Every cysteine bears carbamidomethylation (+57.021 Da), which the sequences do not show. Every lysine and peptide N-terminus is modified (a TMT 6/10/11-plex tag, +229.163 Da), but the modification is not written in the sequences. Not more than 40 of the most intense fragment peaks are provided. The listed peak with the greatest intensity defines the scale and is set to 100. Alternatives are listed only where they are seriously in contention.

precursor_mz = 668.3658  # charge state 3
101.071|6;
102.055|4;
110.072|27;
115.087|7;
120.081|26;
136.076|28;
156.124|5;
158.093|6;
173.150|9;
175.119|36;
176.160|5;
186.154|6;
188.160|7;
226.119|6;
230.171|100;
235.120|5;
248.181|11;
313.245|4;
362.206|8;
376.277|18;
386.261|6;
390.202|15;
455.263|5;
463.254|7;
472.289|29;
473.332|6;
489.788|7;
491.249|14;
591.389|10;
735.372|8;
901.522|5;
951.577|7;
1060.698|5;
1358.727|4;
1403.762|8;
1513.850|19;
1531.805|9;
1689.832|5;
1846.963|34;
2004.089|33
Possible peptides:
* CTPFYFKEPSLR, very likely, 90%
Calculated mass: 2002.0752 Da; Matched intensity: 53%; Cleavages seen: 5 of 11; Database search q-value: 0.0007; Species: Homo sapiens; Order not fixed by the main ion series: P3-F4, Y5-E8, P9-L11
Fragment matches:
m/z 102.06: immonium E
m/z 120.08: immonium F
m/z 136.08: immonium Y
m/z 158.09: y(1)-NH3
m/z 175.12: y(1)
m/z 230.17: intact tag
m/z 362.21: a(1)
m/z 390.20: b(1)
m/z 455.26: y(4)-NH3
m/z 463.25: a(2)
m/z 472.29: y(4)
m/z 491.25: b(2)
m/z 735.37: b(4)
m/z 1531.81: b(8)

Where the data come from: The specimen is from Homo sapiens. Sample conditions: strain: iPSC line with NKX2-1 GFP and SFTPC tdTomato reporters; material: iPSC-derived alveolar epithelial type 2 cells; genotype: doxycycline-inducible KRAS G12D in AAVS1; extract: whole proteome; tmt mix: doxycycline vs vehicle. Enzymatic digestion was performed using trypsin. Run on Q Exactive HF-X. Charge deconvolution was applied to those fragments whose charge was readable.